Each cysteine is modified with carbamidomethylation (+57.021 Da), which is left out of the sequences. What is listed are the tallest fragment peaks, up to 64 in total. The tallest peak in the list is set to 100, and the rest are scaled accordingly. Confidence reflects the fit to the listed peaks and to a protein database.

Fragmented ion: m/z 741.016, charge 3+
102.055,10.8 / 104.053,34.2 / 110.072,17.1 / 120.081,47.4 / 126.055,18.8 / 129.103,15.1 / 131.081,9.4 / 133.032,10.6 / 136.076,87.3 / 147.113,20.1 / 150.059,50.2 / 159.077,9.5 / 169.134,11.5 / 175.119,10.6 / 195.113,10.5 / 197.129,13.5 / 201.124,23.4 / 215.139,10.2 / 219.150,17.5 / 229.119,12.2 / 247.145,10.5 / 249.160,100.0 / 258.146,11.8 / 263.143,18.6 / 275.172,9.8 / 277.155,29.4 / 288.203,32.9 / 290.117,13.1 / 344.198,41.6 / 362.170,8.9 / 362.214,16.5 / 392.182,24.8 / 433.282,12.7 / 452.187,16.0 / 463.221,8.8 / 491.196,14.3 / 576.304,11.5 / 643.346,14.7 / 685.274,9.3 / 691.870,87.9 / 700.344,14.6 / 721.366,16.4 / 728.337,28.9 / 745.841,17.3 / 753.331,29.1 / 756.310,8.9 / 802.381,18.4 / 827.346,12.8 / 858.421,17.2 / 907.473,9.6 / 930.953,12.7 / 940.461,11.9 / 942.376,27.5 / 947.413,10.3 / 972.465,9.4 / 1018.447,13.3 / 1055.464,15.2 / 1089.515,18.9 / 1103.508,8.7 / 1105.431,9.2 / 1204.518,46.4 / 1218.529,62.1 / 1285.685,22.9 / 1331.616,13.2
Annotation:
- imm. F, 120.081
- imm. M, 104.053
- y2+, 288.203
- y15++, 802.381
- y14++, 745.841
- y8+, 858.421
- imm. H, 110.072
- y7+, 721.366
- b3+, 290.117
- y18++, 930.953
- imm. E, 102.055
- y1+, 175.119
- b2+, 159.077
- a2+, 131.081
Best candidate: SAMAGSILGESMDIHGGGFDLR (90%)
Modifications: none
Share of listed intensity explained: 19%
Bond coverage: 9 of 21
Specificity: one end was not made by the enzyme

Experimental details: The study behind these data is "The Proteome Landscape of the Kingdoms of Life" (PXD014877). Conditions of this sample: organism: Gallus gallus; fraction: high-pH fraction 7. Enzyme used for proteolysis: trypsin. MS instrument: Q Exactive | fragmentation: HCD.